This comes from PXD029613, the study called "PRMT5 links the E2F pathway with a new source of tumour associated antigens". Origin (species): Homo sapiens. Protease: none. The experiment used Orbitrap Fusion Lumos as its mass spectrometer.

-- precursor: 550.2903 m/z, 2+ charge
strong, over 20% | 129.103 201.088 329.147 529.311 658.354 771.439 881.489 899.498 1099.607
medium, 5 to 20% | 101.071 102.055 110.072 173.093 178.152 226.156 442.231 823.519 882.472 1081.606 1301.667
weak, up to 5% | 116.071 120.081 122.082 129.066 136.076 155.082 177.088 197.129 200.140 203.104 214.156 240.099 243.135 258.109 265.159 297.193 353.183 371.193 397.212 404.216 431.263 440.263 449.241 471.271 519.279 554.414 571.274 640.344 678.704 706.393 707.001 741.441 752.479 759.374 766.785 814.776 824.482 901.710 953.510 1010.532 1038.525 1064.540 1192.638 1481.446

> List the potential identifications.
AEQLEPRVSA [very strong]

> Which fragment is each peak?
101.071: immonium Q, 102.055: immonium E, 173.093: a2+, 177.088: y2+, 201.088: b2+, 240.099: internal-EQ-H2O, 243.135: internal-LE, 258.109: internal-EQ, 265.159: y5++, 329.147: b3+, 353.183: internal-EQL-H2O, 371.193: internal-EQL, 440.263: internal-PRVS, 442.231: b4+, 529.311: y5+, 571.274: b5+, 640.344: y6-H2O+, 658.354: y6+, 771.439: y7+, 881.489: y8-H2O+, 882.472: y8-NH3+, 899.498: y8+, 1010.532: b9+

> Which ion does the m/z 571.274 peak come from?
Ion: b5+. m/z: 571.274. Corresponds to the first 5 residues (AEQLE), charge 1+.

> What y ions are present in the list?
y2, y5, y6, y7 and y8.

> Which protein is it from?
Pre-mRNA-splicing factor 38A (PRPF38A, Q8NAV1), residues 174 to 183.

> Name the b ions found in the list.
b2, b3, b4, b5 and b9.